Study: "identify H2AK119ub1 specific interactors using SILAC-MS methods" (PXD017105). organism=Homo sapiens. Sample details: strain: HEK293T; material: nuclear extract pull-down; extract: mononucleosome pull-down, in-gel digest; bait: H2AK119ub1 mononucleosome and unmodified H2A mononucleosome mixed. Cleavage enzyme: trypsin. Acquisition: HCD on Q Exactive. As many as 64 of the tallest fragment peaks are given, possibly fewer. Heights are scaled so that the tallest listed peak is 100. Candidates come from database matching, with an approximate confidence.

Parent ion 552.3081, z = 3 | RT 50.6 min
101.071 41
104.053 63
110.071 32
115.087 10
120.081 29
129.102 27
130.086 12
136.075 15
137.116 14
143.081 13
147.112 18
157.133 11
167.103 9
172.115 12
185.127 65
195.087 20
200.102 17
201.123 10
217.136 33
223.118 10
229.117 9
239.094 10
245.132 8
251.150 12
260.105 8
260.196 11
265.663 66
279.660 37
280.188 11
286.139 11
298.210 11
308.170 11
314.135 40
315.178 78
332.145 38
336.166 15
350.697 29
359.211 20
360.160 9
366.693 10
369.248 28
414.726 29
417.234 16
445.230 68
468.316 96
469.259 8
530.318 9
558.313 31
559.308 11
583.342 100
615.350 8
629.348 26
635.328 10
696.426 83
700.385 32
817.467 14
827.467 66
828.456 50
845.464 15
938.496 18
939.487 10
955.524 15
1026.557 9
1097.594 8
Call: HGHLIAAQMLDVAIR(+10)
Certainty: almost certain
Modifications: a heavy SILAC label on R15
Elemental formula: C66[13C]6H121N19[15N]4O19S
Monoisotopic mass: 1653.9012 Da
Bond coverage: 13 of 14
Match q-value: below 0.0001
Organism: Homo sapiens
Precursor neutral mass: 1653.902 Da
Order not shown by the fragments: H1-G2
Identified fragments: 101.071: immonium Q | 104.053: immonium M | 110.071: immonium H | 115.087: int AA-CO | 143.081: int AA | 185.127: y1 | 195.087: b2 | 200.102: int AQ | 201.123: int LD-CO | 217.136: int ML-CO | 223.118: b4 2+ | 229.117: int LD | 245.132: int ML | 251.150: int HL | 260.105: int QM | 279.660: b5 2+ | 286.139: int DVA | 298.210: y2 | 308.170: int GHL | 314.135: b3-H2O | 315.178: b6 2+ | 332.145: b3 | 350.697: b7 2+ | 360.160: int MLD | 369.248: y3 | 414.726: b8 2+ | 417.234: a4 | 445.230: b4 | 468.316: y4 | 469.259: y8-H2O 2+ | 530.318: a5 | 558.313: b5 | 583.342: y5 | 629.348: b6 | 635.328: b12-NH3 2+ | 696.426: y6 | 700.385: b7 | 827.467: y7 | 938.496: y8-NH3 | 955.524: y8 | 1026.557: y9 | 1097.594: y10